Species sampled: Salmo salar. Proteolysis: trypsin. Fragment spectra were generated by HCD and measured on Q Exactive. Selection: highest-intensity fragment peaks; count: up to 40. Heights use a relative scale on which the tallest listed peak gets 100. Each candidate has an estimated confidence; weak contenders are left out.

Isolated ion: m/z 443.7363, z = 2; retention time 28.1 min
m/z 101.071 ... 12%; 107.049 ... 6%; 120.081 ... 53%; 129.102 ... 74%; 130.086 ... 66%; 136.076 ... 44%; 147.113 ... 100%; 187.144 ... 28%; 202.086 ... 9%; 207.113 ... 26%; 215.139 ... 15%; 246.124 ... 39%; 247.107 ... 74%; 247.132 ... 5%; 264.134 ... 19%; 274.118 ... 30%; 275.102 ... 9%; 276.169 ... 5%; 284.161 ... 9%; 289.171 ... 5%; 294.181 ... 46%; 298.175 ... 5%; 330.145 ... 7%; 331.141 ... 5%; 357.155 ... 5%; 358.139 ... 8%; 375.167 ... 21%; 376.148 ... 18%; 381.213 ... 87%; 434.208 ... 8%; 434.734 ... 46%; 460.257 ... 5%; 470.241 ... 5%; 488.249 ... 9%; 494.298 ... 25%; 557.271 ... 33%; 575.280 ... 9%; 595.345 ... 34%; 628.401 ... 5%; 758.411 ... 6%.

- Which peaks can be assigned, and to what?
  147.113: y1
294.181: y2
381.213: y3
494.298: y4
595.345: y5
298.175: y5^2
758.411: y6
129.102: y1-18
130.086: y1-17
276.169: y2-18
289.171: y5-18^2
274.118: b2-18
275.102: b2-17
375.167: b3-18
376.148: b3-17
488.249: b4-18
575.280: b5-18
101.071: a1
264.134: a2
434.734: precursor-18^2
187.144: int. TL-28
215.139: int. TL
120.081: imm. F
136.076: imm. Y

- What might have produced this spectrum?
  QYTLSFK [0.99]

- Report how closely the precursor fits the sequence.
  Theoretical m/z = 443.7371, thus error = -1.8 ppm.

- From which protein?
  Complement factor H (LOC106595673, A0ABM3CBC1), residues 729 to 735.